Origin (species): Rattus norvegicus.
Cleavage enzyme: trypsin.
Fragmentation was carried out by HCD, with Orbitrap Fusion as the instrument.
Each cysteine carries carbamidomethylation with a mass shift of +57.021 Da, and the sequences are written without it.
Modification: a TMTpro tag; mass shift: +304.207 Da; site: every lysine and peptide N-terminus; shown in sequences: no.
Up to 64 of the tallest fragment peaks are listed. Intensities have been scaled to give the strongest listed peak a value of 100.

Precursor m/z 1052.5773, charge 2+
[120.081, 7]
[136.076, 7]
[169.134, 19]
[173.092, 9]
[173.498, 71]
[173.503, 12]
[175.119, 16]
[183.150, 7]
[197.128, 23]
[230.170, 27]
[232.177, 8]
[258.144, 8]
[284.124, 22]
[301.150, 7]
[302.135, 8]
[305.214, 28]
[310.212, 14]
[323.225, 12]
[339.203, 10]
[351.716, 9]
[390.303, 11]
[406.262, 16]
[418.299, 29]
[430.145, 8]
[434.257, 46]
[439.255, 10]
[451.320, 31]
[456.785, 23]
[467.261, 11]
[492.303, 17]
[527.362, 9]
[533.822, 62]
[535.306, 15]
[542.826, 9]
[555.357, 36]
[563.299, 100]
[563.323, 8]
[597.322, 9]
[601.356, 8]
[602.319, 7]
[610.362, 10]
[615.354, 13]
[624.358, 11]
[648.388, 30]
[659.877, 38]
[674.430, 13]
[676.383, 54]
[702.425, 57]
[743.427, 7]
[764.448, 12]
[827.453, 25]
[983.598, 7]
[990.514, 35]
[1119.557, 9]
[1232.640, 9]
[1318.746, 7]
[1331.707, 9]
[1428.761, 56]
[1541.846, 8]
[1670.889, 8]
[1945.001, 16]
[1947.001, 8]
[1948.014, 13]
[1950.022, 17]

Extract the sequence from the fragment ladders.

The precursor has m/z 1052.5773 and charge 2+, which gives a neutral mass of 2103.140 Da.

Reading the y ions from the C-terminus, with water plus a proton (19.018) as the start:
y1 175.119: +156.101 = R
y 827.453: +652.334 = residues left unassigned
y 990.514: +163.061 = Y
y 1119.557: +129.043 = E
y 1232.640: +113.083 = L/I
y 1331.707: +99.067 = V
y 1428.761: +97.054 = P
y 1541.846: +113.085 = L/I
y 1670.889: +129.043 = E
Spacing between the final y ion and MH+: 433.26 = E with the terminal +304.21

Stepping through the b ions from the N-terminus, beginning from a proton (1.007):
b1 434.257: +433.250 = E with the terminal +304.21
b2 563.299: +129.042 = E
b3 676.383: +113.084 = L/I

That gives EELPVLEY<652.334>R; these steps do not settle the rest. I and L are not distinguished.

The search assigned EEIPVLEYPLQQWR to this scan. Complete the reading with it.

652.334: PLQQW, 652.333 by calculation
The peptide's calculated mass is 2103.133 Da.

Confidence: high
Assigned peaks: {"136.076": "Imm-Y", "175.119": "y1", "305.214": "cleaved tag", "310.212": "IPV internal", "339.203": "PLQ internal", "406.262": "a1", "434.257": "b1", "439.255": "EIPV internal", "467.261": "PLQQ internal", "535.306": "a2", "563.299": "b2", "602.319": "PVLEY internal", "648.388": "a3", "676.383": "b3", "827.453": "y6", "990.514": "y7", "1119.557": "y8", "1232.640": "y9", "1331.707": "y10", "1428.761": "y11", "1541.846": "y12", "1670.889": "y13"}